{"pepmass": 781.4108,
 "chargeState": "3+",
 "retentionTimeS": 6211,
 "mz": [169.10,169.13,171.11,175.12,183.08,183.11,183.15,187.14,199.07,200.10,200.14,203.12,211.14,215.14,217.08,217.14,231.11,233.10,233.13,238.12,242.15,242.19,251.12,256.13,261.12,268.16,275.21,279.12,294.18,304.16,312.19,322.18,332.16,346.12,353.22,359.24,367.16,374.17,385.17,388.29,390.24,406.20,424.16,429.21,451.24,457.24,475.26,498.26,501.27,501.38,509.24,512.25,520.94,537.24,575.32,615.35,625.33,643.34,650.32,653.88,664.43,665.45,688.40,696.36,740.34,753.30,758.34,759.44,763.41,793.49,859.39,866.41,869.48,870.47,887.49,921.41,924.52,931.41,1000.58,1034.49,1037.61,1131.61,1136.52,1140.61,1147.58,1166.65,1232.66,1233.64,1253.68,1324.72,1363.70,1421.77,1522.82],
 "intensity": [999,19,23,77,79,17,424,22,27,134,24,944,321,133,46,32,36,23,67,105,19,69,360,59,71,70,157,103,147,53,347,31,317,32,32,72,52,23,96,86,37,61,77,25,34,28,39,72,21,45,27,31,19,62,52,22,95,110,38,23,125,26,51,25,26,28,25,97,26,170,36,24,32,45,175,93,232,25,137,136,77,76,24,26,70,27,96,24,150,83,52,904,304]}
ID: FMPAYPITPASEIMEYLIKK - 99%
Molecular formula: C111H172N22O29S2
Precursor mass error: +0.2 ppm
Bond coverage: 13 of 19
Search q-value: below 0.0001
Protein's organism: Priestia megaterium
Residues the ladder does not order: F1-M2, P3-I7
Annotation:
275.21	y2+ +KK
388.29	y3+ +I
501.38	y4+ +L
664.43	y5+ +Y
793.49	y6+ +E
924.52	y7+ +M
1037.61	y8+ +I
1166.65	y9+ +E
1253.68	y10+ +S
1324.72	y11+ +A
1421.77	y12+ +P
1522.82	y13+ +T
279.12	b2+ +FM
575.32	y9-NH3++
251.12	a2+
238.12	internal PAS-H2O
256.13	internal PAS
294.18	internal PIT-H2O
312.19	internal PIT
332.16	internal PAY
385.17	internal PASE
390.24	internal YLI
406.20	internal EYL
424.16	internal MEY
429.21	internal PAYP
475.26	internal YPIT
498.26	internal PASEI
537.24	internal IMEY
643.34	internal PAYPIT
Likely co-fragmented peptide: AQMTMIQAITDALR, charge 2, m/z 781.91; its peaks: y1+ 175.12, b2+ 200.10, y3+ 359.24, y6+ 688.40, y7+ 759.44, y8+ 887.49, y9+ 1000.58, y11+ 1232.66, y12+ 1363.70

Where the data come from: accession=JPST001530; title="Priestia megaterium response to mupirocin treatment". The material is from Priestia megaterium NBRC 15308 = ATCC 14581. Proteomic analysis of Priestia megaterium cells on a Q Exactive mass spectrometer. Sample details: strain: NBRC 15308 (ATCC 14581). Proteolysis: trypsin. Instrument of acquisition: Q Exactive.